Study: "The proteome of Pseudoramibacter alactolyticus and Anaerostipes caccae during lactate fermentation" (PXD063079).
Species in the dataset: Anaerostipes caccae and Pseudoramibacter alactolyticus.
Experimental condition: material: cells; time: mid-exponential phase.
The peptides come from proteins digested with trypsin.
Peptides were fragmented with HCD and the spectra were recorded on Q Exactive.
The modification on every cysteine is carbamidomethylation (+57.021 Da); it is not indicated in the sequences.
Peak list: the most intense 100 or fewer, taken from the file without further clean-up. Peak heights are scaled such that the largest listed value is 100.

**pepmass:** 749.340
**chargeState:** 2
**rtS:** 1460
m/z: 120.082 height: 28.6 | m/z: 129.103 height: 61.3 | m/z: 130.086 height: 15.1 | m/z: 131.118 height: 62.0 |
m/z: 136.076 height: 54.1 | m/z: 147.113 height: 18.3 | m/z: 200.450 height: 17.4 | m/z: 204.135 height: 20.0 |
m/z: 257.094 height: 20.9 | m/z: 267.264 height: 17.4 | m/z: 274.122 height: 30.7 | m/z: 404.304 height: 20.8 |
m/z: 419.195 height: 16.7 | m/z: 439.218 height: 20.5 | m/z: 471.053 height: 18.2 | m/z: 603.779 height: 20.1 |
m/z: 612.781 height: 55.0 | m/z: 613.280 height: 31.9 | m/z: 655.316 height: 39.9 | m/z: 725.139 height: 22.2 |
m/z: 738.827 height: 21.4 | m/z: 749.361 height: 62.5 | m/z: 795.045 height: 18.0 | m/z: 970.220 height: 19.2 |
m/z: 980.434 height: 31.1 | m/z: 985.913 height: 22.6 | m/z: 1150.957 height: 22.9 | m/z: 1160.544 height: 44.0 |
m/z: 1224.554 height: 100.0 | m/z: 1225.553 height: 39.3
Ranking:
  ICPFGAM[Oxidation]EEKDGK	0.90
Modifications: oxidation on M7 | Calculated monoisotopic mass: 1496.6640 Da | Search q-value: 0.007 | Protein match: Electron transfer flavoprotein FAD-binding domain protein (etfA, B0MCR0) | Protein's organism: Anaerostipes caccae | Precursor neutral mass: 1496.665 Da
Peak identities: 147.113 y(1), 204.135 y(2), 980.434 y(9), 1224.554 y(11), 612.781 y(11)^2, 274.122 b(2), 129.103 y(1)-H2O, 130.086 y(1)-NH3, 603.779 y(11)-H2O^2, 120.082 immonium F, 613.280 y(11)^2 13C, 1225.553 y(11) 13C